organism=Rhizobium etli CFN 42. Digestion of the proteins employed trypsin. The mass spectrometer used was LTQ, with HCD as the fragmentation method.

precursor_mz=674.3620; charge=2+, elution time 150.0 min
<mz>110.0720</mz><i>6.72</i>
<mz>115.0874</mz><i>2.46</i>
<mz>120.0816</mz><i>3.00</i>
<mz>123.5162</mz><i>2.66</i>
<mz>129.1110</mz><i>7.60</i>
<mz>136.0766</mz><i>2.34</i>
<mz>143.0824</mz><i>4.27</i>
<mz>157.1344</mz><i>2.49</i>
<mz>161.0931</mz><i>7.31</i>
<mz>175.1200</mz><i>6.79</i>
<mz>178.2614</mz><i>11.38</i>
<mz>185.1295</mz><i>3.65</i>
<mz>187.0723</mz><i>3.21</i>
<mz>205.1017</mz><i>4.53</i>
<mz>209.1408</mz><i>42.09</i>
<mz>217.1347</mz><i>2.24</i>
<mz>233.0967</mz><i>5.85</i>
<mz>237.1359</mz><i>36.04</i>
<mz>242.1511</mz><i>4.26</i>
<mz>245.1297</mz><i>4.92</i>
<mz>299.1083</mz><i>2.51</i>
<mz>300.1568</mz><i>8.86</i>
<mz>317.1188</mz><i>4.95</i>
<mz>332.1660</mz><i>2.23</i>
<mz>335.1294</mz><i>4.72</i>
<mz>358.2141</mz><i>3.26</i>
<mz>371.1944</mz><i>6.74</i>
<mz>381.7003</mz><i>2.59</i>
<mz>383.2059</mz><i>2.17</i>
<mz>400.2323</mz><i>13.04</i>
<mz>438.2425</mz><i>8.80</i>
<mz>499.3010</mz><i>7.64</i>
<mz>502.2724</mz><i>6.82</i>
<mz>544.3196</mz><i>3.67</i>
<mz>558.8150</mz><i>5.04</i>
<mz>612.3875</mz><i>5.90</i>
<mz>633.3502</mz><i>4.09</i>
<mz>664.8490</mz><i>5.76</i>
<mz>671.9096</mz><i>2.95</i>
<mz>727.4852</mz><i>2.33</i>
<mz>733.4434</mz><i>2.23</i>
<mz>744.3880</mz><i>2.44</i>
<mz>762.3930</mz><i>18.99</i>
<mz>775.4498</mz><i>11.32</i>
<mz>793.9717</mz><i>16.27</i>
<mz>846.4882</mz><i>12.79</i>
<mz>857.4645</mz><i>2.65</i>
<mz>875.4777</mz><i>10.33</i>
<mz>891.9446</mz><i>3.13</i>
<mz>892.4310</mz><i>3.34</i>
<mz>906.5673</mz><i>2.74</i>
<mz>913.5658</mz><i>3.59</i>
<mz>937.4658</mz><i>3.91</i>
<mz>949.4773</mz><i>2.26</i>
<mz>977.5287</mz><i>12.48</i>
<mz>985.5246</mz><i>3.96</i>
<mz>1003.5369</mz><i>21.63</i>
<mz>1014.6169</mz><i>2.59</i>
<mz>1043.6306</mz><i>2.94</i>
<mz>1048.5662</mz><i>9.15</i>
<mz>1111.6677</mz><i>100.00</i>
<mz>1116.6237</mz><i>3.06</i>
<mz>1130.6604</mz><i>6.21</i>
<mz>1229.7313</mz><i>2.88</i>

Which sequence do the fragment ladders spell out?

Precursor: m/z 674.3620; charge: 2+; neutral mass: 1346.709 Da.

y series, reading in from the C-terminus, initial value water plus a proton (19.018):
y1 175.1200: +156.1022 = R
y3 400.2323: +225.1123 = a gap that may be P + Q (this step gives no order)
y4 499.3010: +99.0687 = V
y5 612.3875: +113.0865 = L/I
y6 775.4498: +163.0623 = Y
y7 846.4882: +71.0384 = A
y8 977.5287: +131.0405 = M
y9 1048.5662: +71.0375 = A
Remaining mass between the last y ion and MH+: 299.15 = a gap that may be L/I + W (this step gives no order)

With a proton (1.007) as the starting point, the b ladder from the N-terminus reads:
b(n) 187.0723: +186.0650 = a gap that may be W, or A + D, or E + G (this step gives no order)
b(n) 300.1568: +113.0845 = L/I
b(n) 371.1944: +71.0376 = A

So far the sequence reads (186.0650 Da)LAMAYLV(225.1123 Da)R, with masses in place of the unread parts. Read L as L or I.

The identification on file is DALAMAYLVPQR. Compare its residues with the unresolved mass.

DA accounts for the 186.0650 gap (calc. 186.064).
PQ accounts for the 225.1123 gap (calc. 225.111).
Total: 1346.702 Da calculated, 1346.709 Da from the precursor.

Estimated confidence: very high, 99%
Fragment annotation: {"136.0766": "imm. Y", "175.1200": "y1", "187.0723": "b2", "300.1568": "b3", "371.1944": "b4", "383.2059": "y3-NH3", "400.2323": "y3", "499.3010": "y4", "612.3875": "y5", "775.4498": "y6", "846.4882": "y7", "977.5287": "y8", "1048.5662": "y9"}
Further peaks fit a co-eluting peptide: HVPTWAALLALR [z=2] - b2 237.1359, y7 727.4852, y8 913.5658, y9 1014.6169, y10 1111.6677